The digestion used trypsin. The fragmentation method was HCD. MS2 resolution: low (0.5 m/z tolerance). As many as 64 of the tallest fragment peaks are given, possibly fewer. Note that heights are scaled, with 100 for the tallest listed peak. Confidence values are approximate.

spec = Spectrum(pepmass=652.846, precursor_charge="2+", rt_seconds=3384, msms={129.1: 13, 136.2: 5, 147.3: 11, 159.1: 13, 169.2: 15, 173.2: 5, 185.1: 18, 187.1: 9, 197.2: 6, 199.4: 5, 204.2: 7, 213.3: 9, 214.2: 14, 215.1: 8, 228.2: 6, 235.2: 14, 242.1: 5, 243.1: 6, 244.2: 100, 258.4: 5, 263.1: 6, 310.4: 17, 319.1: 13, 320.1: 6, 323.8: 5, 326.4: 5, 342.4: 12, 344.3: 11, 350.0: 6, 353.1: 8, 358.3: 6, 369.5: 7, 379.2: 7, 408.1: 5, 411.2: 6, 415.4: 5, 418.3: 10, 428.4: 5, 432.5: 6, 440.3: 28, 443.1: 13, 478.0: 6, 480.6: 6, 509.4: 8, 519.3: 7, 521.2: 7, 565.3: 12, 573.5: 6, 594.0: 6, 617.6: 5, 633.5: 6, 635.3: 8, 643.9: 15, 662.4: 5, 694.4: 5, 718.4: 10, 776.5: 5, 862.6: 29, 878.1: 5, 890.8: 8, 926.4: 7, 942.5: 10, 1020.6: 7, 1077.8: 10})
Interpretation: AGVGGTPTVFVN[Deamidated]GK
Certainty: confident
Modifications: deamidation on N12
Elemental formula: C58H93N15O19
Theoretical neutral mass: 1303.6772 Da
Explained intensity: 27%
Backbone bonds with an ion: 11 of 13
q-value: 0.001
From protein: Thioredoxin-like fold domain-containing protein (DR_0753, Q9RWB6)
Location: 227-240
Species: Deinococcus radiodurans
Precursor neutral mass: 1303.677 Da
Fragment assignments:
- 129.1: b2
- 147.3: y1
- 187.1: y2-NH3
- 204.2: y2
- 228.2: b3
- 319.1: y3
- 342.4: b5
- 415.4: a6
- 418.3: y4
- 443.1: b6
- 565.3: y5
- 617.6: y13^2
- 643.9: prec-H2O^2
- 862.6: y8
- 1020.6: y10
- 1077.8: y11